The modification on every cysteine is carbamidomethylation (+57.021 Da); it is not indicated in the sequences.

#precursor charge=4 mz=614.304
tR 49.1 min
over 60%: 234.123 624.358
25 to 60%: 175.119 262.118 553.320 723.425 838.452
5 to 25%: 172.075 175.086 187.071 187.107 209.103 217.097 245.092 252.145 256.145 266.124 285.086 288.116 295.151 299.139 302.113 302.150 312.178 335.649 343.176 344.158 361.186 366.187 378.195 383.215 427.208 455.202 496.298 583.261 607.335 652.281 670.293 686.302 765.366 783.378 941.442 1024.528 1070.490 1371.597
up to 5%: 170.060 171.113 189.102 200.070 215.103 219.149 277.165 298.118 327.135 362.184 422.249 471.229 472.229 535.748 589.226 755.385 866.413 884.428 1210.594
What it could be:
#1 NFVPGYHQSITGEWDVAGIAHR (confidence 0.99)
Modified residues: none
Formula: C111H160N32O32
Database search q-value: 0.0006
Neutral mass: 2453.187 Da
Order not shown by the fragments: N1-F2, P4-Q8, S9-T11, G12-E13
Peak annotations: internal VA (171.11), y1 (175.12), internal GE (187.07), internal DV-28 (187.11), internal AH (209.10), internal DV (215.10), a2 (234.12), b2-17 (245.09), b2 (262.12), internal HQ (266.12), y5(2+) (277.17), y2-17 (295.15), internal WD (302.11), y2 (312.18), b3-18 (343.18), b3-17 (344.16), b3 (361.19), y3-17 (366.19), y3 (383.22), internal PGYH (455.20), b8(2+) (472.23), y4 (496.30), y5 (553.32), internal PGYHQ (583.26), y6-17 (607.34), y6 (624.36), internal PGYHQS (670.29), y7 (723.43), y8 (838.45), y9 (1024.53), y11 (1210.59)

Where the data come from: The protease used was trypsin. Fragmentation was carried out by HCD.